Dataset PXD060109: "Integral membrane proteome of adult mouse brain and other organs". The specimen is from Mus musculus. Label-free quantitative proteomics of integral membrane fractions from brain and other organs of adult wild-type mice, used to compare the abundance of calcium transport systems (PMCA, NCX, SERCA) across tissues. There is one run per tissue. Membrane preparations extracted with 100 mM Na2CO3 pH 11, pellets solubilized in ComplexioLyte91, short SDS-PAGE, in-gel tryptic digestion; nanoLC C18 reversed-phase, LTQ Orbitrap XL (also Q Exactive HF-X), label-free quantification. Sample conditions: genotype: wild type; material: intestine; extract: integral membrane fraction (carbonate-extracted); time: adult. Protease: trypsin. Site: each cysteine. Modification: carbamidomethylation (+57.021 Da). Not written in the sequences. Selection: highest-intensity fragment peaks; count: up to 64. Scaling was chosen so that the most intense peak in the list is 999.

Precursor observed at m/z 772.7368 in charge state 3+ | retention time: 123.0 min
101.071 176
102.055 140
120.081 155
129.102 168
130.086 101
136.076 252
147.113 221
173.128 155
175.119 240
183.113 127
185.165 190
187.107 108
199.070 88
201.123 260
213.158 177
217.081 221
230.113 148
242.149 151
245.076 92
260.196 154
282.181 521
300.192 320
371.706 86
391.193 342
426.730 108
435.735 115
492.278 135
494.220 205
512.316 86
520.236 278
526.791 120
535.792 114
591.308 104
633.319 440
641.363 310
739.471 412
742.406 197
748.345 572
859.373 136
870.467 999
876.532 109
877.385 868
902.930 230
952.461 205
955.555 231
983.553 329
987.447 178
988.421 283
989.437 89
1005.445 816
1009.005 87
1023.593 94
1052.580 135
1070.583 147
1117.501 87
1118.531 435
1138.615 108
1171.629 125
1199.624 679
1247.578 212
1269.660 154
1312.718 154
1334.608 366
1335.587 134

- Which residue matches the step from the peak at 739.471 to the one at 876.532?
  Difference 137.061, in line with histidine (H) (residue mass 137.059).

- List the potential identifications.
  1) LSVLVDEYQMDFHPSPVVLK (99%)

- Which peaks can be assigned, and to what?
  * 147.113 = y1
* 260.196 = y2
* 739.471 = y7
* 876.532 = y8
* 1023.593 = y9
* 1138.615 = y10
* 1269.660 = y11
* 902.930 = y15++
* 952.461 = y16++
* 1009.005 = y17++
* 201.123 = b2
* 300.192 = b3
* 129.102 = y1-H2O
* 130.086 = y1-NH3
* 183.113 = b2-H2O
* 282.181 = b3-H2O
* 173.128 = a2
* 101.071 = imm Q
* 102.055 = imm E
* 120.081 = imm F
* 136.076 = imm Y
Likely co-fragmented peptide: IRELETQISELQEDLESER [z=3] - y1 175.119, y3 391.193, b4 512.316, y4 520.236, y5 633.319, b5 641.363, b6 742.406, y6 748.345, b7 870.467, y7 877.385, b8 983.553, y8 1005.445, b9 1070.583, y9 1118.531, b10 1199.624, y10 1247.578, y11 1334.608